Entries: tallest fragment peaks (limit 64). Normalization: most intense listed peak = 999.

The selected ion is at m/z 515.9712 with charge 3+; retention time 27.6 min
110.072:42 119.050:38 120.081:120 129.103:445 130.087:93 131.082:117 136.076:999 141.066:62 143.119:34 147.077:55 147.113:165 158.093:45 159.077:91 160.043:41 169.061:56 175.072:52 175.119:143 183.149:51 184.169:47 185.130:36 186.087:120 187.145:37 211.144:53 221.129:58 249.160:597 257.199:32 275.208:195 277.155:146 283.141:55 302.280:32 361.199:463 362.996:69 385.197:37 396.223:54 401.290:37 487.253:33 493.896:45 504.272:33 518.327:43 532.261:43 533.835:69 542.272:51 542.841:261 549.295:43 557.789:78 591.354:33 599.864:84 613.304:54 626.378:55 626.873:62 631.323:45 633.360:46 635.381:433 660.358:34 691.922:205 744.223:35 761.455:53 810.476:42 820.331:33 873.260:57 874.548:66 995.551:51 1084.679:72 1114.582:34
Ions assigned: 147.11 y_1 +K; 275.21 y_2 +K; 518.33 y_4 +KD; 633.36 y_5 +D; 761.46 y_6 +K; 874.55 y_7 +I; 1084.68 y_9 +PL; 542.84 y_9 2+; 599.86 y_10 2+ +N; 635.38 y_11 2+ +A; 691.92 y_12 2+ +L; 277.16 b_2 +YL; 129.10 y_1-H2O; 130.09 y_1-NH3; 257.20 y_2-H2O; 533.84 y_9-H2O 2+; 591.35 y_10-NH3 2+; 626.38 y_11-H2O 2+; 626.87 y_11-NH3 2+; 249.16 a_2; 158.09 internal-AN-CO; 183.15 internal-PL-CO; 185.13 internal-LA; 186.09 internal-AN; 211.14 internal-PL; 283.14 internal-ANP; 396.22 internal-LANP; 487.25 internal-KDKD; 136.08 immonium Y
Interpretation: YLANPLIKDKDKK (99%)
Chemical formula: C71H120N18O20; Error: -0.6 ppm; Bonds covered: 10 of 12; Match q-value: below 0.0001; From protein: ATP synthase subunit delta, chloroplastic (atpD, D1J796); Protein positions: 60-72

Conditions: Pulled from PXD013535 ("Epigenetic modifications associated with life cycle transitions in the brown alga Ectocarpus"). The sample originates from Ectocarpus siliculosus. Conditions of this sample: strain: Ec32; material: histones from isolated nuclei; extract: acid-extracted histones, SDS-PAGE gel band, protease digest. Proteolysis was carried out with trypsin. Run on Q Exactive HF-X, fragmented with HCD.